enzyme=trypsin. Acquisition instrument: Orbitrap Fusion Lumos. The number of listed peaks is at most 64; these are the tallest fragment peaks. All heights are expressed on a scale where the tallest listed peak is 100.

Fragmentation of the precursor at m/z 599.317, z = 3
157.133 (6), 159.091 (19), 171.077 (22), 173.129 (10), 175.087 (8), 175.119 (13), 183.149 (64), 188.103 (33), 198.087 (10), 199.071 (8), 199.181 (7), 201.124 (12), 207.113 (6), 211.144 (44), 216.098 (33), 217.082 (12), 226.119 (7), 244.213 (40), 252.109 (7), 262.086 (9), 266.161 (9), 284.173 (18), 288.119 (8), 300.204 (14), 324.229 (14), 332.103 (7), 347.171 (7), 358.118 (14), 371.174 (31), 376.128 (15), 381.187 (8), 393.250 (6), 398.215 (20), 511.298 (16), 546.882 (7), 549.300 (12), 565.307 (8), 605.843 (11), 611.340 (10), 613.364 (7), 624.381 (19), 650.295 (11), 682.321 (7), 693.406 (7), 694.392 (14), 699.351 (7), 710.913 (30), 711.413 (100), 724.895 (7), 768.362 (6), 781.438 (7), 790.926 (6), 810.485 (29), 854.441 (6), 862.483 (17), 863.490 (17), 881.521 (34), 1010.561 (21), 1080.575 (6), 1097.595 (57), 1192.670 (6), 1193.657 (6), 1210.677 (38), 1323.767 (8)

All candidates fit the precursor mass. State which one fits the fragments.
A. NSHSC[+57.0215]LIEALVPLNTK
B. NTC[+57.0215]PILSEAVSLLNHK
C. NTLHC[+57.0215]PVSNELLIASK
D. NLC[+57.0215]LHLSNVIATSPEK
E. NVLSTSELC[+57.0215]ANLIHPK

(B)

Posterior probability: 99%
Matched peaks: 284.17 is y2, 398.22 is y3, 511.30 is y4, 624.38 is y5, 711.41 is y6, 810.49 is y7, 881.52 is y8, 1010.56 is y9, 1097.60 is y10, 549.30 is y10++, 1210.68 is y11, 605.84 is y11++, 1323.77 is y12, 710.91 is y13++, 790.93 is y14++, 216.10 is b2, 376.13 is b3, 699.35 is b6, 266.16 is y2-H2O, 381.19 is y3-NH3, 693.41 is y6-H2O, 694.39 is y6-NH3, 1080.58 is y10-NH3, 1192.67 is y11-H2O, 1193.66 is y11-NH3, 198.09 is b2-H2O, 199.07 is b2-NH3, 358.12 is b3-H2O, 682.32 is b6-NH3, 188.10 is a2, 173.13 is int LS-CO, 183.15 is int PI-CO, 201.12 is int LS, 211.14 is int PI, 217.08 is int SE, 252.11 is int NH, 262.09 is int TC[+57.0215], 288.12 is int SEA, 324.23 is int PIL, 371.17 is int C[+57.0215]PI, 611.34 is int PILSEA